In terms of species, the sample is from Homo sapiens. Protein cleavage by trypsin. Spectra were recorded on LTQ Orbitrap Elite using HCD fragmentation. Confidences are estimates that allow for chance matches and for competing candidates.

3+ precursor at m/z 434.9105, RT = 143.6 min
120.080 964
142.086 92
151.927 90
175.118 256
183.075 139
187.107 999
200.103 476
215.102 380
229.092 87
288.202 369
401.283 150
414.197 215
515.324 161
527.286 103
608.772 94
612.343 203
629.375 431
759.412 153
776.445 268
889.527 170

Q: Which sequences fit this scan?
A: DVAQIFNNILR (0.99)

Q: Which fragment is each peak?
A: 120.08: immonium F; 175.12: y1+; 187.11: a2+; 200.10: int. AQ; 215.10: b2+; 229.09: int. NN; 288.20: y2+; 401.28: y3+; 414.20: b4+; 515.32: y4+; 527.29: b5+; 612.34: y5-NH3+; 629.38: y5+; 759.41: y6-NH3+; 776.45: y6+; 889.53: y7+

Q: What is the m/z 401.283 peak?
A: m/z 401.283 corresponds to y3+, i.e. the last 3 residues (ILR), charge 1+.

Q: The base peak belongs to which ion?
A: m/z 187.107, ion a2+, the first 2 residues (DV), charge 1+, minus CO.

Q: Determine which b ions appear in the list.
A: b2, b4 and b5.

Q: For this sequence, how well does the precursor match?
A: Error +0.4 ppm vs. calculated m/z 434.9103.